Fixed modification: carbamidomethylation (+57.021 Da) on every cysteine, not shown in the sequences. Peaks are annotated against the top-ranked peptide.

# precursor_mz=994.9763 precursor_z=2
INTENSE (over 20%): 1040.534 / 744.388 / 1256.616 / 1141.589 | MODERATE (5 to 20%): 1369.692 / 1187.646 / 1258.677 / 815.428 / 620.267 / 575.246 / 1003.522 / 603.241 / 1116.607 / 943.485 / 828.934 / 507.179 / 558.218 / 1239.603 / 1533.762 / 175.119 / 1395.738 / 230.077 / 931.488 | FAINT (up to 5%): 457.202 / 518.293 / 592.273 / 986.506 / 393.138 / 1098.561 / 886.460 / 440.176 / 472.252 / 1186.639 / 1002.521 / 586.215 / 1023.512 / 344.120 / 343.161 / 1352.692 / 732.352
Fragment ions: 175.12 -> y1, 518.29 -> y4, 744.39 -> y6, 815.43 -> y7, 886.46 -> y8, 943.49 -> y9, 472.25 -> y9^2, 1040.53 -> y10, 1141.59 -> y11, 1256.62 -> y12, 1369.69 -> y13, 343.16 -> b3, 457.20 -> b4, 620.27 -> b5, 1023.51 -> y10-NH3, 1239.60 -> y12-NH3, 440.18 -> b4-NH3, 603.24 -> b5-NH3, 592.27 -> a5, 230.08 -> ND internal, 344.12 -> NDN internal, 393.14 -> DNY internal, 507.18 -> NDNY internal
Best hit: LNDNYLDTPGAAPETIER
Confidence: 90%
Alternatives: none close
PTMs: none; Calculated monoisotopic mass: 1987.9487 Da; Bond coverage: 12 of 17; Protein: Rab GDP dissociation inhibitor (SMACR_01701, A0A8S9A132); Location: 203-220; Neutral mass: 1987.938 Da; Cleavage: one end was not made by the enzyme

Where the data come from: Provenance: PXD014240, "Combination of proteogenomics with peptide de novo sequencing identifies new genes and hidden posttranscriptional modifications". Origin (species): Sordaria macrospora. Enzyme: trypsin.